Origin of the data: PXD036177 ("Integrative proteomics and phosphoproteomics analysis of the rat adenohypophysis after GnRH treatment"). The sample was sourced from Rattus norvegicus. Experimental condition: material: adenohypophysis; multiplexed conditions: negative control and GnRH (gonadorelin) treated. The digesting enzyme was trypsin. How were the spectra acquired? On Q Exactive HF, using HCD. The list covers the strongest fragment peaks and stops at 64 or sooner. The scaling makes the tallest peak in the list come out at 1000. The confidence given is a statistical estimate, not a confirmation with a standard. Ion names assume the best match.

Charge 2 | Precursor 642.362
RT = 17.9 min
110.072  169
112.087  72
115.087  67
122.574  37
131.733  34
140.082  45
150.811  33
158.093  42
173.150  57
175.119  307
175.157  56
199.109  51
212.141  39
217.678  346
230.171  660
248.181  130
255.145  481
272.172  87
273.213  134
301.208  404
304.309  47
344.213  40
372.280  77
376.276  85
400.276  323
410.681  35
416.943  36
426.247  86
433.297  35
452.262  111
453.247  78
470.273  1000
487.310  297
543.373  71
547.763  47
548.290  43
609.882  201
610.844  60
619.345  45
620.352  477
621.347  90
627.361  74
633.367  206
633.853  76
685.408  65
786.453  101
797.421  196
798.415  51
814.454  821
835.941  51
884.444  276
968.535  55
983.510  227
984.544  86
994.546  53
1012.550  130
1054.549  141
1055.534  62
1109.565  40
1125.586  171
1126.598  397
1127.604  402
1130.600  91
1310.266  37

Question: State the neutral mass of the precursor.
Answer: Applying (m/z − 1.00728) × 2 yields 1282.709 Da.

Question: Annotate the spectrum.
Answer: [(175.119, "y1+ +R"), (272.172, "y2+ +P"), (470.273, "y4+ +PT"), (797.421, "y7+ +PTE"), (884.444, "y8+ +S"), (983.510, "y9+ +V"), (301.208, "b1+ +(tmt)-A"), (400.276, "b2+ +V"), (487.310, "b3+ +S"), (685.408, "b5+ +PT"), (814.454, "b6+ +E"), (1012.550, "b8+ +PT"), (158.093, "y1-NH3+"), (255.145, "y2-NH3+"), (452.262, "y4-H2O+"), (453.247, "y4-NH3+"), (994.546, "b8-H2O+"), (273.213, "a1+"), (372.280, "a2+"), (786.453, "a6+"), (633.367, "precursor-H2O++"), (633.853, "precursor-NH3++"), (199.109, "int PT"), (112.087, "R-NH3 immonium"), (230.171, "cleaved tag")]

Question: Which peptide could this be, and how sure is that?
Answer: (tmt)-AVSPTEPTPR 99%

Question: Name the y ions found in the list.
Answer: y1, y2, y4, y7, y8 and y9.

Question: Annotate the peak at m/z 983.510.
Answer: m/z 983.510 is identified as y9+, representing the last 9 residues (VSPTEPTPR), charge 1+.